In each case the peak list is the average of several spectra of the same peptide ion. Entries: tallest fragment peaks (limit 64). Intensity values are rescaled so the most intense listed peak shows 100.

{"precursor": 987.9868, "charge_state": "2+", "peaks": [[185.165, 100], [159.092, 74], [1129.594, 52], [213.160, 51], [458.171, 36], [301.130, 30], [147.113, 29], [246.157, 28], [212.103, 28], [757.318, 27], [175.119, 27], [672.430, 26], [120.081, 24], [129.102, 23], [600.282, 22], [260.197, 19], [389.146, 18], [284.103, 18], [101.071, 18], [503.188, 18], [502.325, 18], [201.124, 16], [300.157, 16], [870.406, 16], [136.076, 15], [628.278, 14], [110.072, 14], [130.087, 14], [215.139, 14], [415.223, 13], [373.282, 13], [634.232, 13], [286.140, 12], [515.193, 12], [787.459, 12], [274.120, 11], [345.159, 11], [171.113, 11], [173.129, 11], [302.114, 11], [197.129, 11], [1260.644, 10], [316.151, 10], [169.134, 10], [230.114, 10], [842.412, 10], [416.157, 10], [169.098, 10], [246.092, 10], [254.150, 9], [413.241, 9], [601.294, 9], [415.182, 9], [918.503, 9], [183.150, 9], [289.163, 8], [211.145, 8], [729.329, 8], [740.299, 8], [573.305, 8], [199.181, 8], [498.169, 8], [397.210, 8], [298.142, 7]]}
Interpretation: VISDWNMPNMDGLELLK, firm
Modifications: none
Calculated monoisotopic mass: 1973.9591 Da
Intensity explained: 57%
Bonds covered: 12 of 16
Species: Escherichia coli
Residues the ladder does not order: V1-I2, S3-D4, P8-N9, G12-L13
Annotation: 129.102: y1-H2O; 130.087: y1-NH3; 147.113: y1; 159.092: imm(W); 185.165: a2; 213.160: b2; 260.197: y2; 286.140: int. DGL; 298.142: int. ISD-H2O; 300.157: int. GLE; 316.151: int. ISD; 373.282: y3; 389.146: int. SDW; 397.210: b4-H2O; 413.241: int. GLEL; 415.182: int. DGLE; 415.223: b4; 416.157: int. DWN; 458.171: int. PNMD; 502.325: y4; 503.188: int. SDWN; 515.193: int. PNMDG; 573.305: a5; 601.294: b5; 628.278: int. PNMDGL; 672.430: y6; 787.459: y7; 918.503: y8; 1129.594: y10; 1260.644: y11

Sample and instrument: Sample: Escherichia coli. The experiment used HCD for fragmentation.